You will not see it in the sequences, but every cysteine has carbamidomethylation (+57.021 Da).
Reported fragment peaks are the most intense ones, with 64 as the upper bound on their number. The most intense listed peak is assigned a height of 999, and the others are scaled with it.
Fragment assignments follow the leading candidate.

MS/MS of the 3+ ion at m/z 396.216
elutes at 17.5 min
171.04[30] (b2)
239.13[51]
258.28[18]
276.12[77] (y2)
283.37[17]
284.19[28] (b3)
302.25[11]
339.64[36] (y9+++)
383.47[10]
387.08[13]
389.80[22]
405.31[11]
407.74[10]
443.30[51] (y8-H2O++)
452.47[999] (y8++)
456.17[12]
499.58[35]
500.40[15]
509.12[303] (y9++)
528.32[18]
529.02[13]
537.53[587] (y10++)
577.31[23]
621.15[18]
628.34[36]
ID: LGLPGKTDEEK
P(correct): 99%
Lower-ranked matches: none found
Theoretical neutral mass: 1185.6241 Da
Share of listed intensity explained: 86%
Backbone bonds with an ion: 4 of 10
Protein: Aldehyde-alcohol dehydrogenase (adhE, A0A136WFY6)
Residues: 799-809
Taxon: Anaerotignum neopropionicum
Termini: one end was not made by the enzyme
Residues whose order the peaks leave open: P4-E9, E10-K11

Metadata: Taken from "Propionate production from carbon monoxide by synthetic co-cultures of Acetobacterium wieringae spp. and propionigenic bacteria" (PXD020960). The study covers Acetobacterium wieringae and Anaerotignum neopropionicum DSM 3847. Sample details: strain: Acetobacterium wieringae strain JM + Anaerotignum neopropionicum DSM 3847; material: cell pellet; treatment: carbon monoxide with 20 mM acetate; medium: basal medium with 1 mM formate, 0.1 g/L yeast extract, 20 mM acetate, CO/N2/CO2 (50:30:20) headspace; time: day 15; extract: SDS lysate, in-gel trypsin digest; fraction: gel slice 2. The proteins underwent trypsin digestion. Acquisition: CID on LTQ Orbitrap. Fragment m/z values are accurate only to about 0.5.